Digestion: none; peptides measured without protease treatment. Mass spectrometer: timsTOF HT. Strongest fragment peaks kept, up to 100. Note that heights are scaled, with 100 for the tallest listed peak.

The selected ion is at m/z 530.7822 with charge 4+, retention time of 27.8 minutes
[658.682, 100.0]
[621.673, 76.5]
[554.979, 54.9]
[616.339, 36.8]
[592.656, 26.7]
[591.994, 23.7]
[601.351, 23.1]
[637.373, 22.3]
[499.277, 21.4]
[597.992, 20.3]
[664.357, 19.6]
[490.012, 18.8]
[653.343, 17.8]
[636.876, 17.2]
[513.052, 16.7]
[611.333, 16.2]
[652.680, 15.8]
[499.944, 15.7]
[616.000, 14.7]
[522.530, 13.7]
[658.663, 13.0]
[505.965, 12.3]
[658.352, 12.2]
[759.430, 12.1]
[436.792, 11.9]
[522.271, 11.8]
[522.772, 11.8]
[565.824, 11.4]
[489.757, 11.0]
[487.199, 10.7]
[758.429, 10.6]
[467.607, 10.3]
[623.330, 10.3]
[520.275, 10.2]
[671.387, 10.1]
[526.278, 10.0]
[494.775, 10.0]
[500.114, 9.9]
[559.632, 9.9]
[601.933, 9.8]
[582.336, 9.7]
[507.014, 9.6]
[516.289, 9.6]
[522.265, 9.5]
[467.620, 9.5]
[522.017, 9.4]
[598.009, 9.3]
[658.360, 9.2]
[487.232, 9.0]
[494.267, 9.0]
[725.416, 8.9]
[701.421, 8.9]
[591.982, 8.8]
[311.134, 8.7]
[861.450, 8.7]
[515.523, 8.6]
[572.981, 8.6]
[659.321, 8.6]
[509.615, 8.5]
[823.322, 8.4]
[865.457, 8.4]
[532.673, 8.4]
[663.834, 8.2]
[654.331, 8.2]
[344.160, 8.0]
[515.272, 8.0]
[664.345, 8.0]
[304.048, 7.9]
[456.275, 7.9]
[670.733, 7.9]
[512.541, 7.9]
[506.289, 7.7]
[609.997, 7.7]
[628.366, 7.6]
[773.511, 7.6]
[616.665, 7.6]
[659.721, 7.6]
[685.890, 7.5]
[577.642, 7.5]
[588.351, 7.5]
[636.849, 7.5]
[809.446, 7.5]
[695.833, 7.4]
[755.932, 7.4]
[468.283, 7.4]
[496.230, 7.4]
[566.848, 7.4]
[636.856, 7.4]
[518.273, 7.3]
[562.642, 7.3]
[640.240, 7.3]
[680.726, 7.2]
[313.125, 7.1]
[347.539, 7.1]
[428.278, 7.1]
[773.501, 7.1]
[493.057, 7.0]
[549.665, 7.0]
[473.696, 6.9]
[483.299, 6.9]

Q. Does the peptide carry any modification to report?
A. Yes. Present: acetylation on the N-terminus.

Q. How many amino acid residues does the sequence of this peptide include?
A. Residues: 18.

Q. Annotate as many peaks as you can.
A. 773.501 y(6), 436.792 y(7)(2+), 565.824 y(9)(2+), 601.351 y(10)(2+), 636.876 y(11)(2+), 467.607 y(12)(3+), 758.429 y(13)(2+), 554.979 y(14)(3+), 597.992 y(15)(3+), 621.673 y(16)(3+), 664.357 y(17)(3+), 658.682 b(17)(3+), 428.278 y(7)-NH3(2+), 311.134 b(3)-H2O, 526.278 parent-H2O(4+), 637.373 y(11)(2+) isotope

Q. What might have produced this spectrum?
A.
1. [+42.0106]-SQAEFDKAAEEVKRLKTQ: 0.99

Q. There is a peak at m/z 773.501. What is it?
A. m/z 773.501 is assigned as y(6), that is, the last 6 residues (KRLKTQ), charge 1+.